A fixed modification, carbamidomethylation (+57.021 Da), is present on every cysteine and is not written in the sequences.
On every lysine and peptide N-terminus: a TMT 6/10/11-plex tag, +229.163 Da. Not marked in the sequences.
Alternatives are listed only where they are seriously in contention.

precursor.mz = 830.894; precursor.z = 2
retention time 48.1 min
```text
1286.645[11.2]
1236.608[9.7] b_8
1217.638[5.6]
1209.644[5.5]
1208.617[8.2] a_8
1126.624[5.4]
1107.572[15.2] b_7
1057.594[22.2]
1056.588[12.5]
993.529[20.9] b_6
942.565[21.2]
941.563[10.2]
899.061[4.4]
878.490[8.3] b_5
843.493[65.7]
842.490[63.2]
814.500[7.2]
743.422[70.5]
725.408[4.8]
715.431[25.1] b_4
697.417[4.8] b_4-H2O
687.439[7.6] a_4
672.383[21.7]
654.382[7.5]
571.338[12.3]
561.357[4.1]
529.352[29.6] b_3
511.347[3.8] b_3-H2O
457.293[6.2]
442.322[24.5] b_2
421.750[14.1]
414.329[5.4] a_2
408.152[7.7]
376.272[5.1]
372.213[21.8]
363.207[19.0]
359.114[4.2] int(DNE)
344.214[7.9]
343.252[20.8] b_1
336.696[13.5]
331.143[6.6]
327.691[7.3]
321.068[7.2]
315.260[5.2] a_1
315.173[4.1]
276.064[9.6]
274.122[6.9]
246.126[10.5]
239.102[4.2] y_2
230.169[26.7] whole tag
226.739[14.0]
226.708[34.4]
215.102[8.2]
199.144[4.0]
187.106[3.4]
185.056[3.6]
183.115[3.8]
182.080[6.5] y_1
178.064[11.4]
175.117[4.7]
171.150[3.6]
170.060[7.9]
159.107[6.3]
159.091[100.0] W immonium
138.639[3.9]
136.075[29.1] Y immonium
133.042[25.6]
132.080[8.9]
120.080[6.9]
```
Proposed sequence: LVSWYDNEWGY (99%)
PTMs: only the fixed ones | Theoretical neutral mass: 1659.7772 Da | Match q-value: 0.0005 | Precursor neutral mass: 1659.773 Da | Peptide ends: one end was not made by the enzyme

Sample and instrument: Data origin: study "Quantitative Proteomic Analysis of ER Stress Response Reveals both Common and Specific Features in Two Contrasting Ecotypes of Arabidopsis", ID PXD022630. The sample under study is from Arabidopsis thaliana. Sample details: material: whole seedlings. The proteins were cleaved with trypsin. The instrument in this experiment was Q Exactive; ions were fragmented by HCD.